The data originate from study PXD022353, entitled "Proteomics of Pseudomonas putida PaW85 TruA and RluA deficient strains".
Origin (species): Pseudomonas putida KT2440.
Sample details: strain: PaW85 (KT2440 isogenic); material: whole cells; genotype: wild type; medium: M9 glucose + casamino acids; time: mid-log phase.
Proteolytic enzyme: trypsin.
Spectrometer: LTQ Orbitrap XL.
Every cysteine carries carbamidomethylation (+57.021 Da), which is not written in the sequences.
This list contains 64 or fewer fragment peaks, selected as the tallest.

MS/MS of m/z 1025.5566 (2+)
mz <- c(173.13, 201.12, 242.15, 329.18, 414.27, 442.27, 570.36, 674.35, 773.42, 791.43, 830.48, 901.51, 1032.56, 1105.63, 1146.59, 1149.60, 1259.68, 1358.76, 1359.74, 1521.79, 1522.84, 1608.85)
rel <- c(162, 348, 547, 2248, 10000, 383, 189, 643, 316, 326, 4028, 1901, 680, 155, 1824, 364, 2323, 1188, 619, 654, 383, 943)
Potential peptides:
1) SLQLSYVLNMAPYGVPGLK (0.50)
2) SLQISYVLNMAPYGVPGLK (0.50)
Measured neutral mass: 2049.099 Da
Peak assignments for the leading candidate: 173.13 a2; 201.12 b2; 242.15 int LQ; 329.18 b3; 414.27 y4; 442.27 b4; 570.36 y6; 674.35 b6-H2O; 773.42 b7-H2O; 791.43 b7; 830.48 y8; 901.51 y9; 1032.56 y10; 1146.59 y11; 1149.60 b10; 1259.68 y12; 1358.76 y13; 1521.79 y14; 1608.85 y15